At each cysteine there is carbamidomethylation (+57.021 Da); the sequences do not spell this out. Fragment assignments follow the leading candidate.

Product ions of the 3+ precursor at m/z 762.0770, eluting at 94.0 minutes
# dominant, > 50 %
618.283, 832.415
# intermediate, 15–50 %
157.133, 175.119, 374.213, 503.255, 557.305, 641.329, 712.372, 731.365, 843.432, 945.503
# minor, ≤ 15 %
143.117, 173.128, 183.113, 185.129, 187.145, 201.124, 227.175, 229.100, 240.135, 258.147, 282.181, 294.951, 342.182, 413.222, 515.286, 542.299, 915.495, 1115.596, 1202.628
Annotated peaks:
175.119  y1 +R
374.213  y3 +AQ
503.255  y4 +E
618.283  y5 +D
731.365  y6 +I
832.415  y7 +T
945.503  y8 +I
1115.596  y10 +GL
1202.628  y11 +S
185.129  b2 +LA
641.329  b6
712.372  b7 +A
157.133  a2
173.128  internal-LS-CO
183.113  internal-LS-H2O
201.124  internal-LS
227.175  internal-LI
229.100  internal-PM
240.135  internal-LSG-H2O
258.147  internal-LSG
342.182  internal-PML
413.222  internal-PMLA
Best match: LADPMLALSGLSGLITIDEAQR (confident)
Share of listed intensity explained: 81%
Backbone bonds with an ion: 12 of 21
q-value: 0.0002
Source protein: Uncharacterized protein Rv2008c (Rv2008c, P9WLM9)
Residues: 111-132
Observed mass: 2283.209 Da

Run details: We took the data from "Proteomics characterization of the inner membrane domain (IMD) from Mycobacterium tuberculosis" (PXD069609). The sample was obtained from Mycobacterium tuberculosis TBR27. Peptides were produced with trypsin as the protease. Mass spectrometer used: Q Exactive.